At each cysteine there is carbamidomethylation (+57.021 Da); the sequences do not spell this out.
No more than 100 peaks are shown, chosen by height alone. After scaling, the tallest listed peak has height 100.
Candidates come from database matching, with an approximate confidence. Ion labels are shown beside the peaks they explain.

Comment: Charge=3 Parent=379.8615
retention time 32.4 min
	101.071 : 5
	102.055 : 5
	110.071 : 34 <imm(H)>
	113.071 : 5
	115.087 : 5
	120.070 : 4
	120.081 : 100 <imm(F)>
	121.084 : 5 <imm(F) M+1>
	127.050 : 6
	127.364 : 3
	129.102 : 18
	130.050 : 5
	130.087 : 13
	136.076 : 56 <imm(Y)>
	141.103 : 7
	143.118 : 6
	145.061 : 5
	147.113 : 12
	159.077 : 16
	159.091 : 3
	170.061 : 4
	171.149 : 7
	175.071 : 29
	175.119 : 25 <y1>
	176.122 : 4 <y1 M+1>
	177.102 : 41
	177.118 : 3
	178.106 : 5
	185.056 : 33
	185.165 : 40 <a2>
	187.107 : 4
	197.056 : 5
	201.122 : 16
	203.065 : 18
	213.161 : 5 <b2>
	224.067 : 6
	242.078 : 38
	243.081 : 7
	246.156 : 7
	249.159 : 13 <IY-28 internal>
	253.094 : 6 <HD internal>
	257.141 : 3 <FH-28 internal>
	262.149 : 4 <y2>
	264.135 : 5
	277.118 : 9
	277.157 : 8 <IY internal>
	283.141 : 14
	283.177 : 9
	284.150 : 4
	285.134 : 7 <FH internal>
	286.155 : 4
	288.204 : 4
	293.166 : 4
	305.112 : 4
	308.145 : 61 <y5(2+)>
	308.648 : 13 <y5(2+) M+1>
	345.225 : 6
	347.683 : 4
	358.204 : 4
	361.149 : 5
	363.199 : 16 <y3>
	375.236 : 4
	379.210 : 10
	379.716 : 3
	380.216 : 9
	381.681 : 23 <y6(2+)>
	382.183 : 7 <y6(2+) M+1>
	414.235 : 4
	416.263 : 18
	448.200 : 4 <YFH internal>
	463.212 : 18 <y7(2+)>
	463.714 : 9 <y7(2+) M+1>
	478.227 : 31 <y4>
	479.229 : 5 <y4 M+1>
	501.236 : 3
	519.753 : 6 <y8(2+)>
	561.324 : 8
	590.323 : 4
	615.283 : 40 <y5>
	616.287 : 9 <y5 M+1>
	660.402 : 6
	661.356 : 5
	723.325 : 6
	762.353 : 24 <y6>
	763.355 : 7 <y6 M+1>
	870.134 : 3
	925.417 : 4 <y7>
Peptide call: VIYFHDTSR - very strong
Modifications: none
Chemical formula: C52H76N14O15
Calculated monoisotopic mass: 1136.5615 Da
Backbone bonds with an ion: 8 of 8
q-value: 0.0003

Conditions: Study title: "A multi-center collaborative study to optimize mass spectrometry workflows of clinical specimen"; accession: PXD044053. The biological source of the sample is Homo sapiens. Digestion protease: trypsin. These are HCD spectra.